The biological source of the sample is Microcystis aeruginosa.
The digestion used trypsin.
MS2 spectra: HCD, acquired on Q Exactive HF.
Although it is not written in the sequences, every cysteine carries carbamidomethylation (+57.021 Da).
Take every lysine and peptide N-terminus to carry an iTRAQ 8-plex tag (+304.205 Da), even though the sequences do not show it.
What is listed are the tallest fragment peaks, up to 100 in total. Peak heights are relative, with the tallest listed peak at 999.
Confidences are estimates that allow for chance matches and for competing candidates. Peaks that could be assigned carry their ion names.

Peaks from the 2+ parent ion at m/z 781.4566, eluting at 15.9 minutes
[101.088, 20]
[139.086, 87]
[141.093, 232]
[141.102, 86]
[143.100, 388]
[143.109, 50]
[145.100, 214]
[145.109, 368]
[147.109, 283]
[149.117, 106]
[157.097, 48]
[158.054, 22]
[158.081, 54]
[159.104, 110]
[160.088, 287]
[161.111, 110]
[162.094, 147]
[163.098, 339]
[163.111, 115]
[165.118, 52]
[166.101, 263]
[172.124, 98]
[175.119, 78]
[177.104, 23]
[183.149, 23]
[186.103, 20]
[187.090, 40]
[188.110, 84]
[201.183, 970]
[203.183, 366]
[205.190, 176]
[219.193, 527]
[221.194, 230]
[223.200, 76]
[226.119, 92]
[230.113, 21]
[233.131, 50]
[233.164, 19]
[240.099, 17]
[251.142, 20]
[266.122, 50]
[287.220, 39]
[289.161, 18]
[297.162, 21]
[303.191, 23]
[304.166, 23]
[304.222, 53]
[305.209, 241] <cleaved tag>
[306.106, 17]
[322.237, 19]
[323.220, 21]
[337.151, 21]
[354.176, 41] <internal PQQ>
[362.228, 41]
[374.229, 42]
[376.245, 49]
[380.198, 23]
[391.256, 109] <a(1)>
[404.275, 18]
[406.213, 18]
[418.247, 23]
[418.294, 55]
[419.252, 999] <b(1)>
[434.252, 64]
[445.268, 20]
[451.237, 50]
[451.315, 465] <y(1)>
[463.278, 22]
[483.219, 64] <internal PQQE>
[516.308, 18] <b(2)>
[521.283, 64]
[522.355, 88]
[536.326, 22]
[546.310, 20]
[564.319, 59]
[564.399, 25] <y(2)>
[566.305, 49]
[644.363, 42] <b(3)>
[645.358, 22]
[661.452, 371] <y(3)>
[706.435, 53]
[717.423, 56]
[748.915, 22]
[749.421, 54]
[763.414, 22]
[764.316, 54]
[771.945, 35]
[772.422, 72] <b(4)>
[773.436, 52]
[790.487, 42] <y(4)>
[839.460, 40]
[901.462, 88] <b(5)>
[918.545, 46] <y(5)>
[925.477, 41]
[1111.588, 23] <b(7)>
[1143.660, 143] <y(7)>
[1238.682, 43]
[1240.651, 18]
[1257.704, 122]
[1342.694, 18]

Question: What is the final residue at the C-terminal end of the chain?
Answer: Lysine (K).

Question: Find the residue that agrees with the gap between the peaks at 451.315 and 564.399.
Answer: The gap is 113.084, which matches leucine or isoleucine (L/I), residue mass 113.084.

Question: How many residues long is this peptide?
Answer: Residues: 8.

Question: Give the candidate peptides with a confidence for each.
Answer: NPQQEPLK
Match confidence: 99%

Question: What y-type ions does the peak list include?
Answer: y1, y2, y3, y4, y5 and y7.

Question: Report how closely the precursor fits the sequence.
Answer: We calculate m/z 781.4615, so the error is -6.3 ppm.

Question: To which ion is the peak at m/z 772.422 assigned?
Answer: At m/z 772.422: b(4), corresponding to the first 4 residues (NPQQ), charge 1+.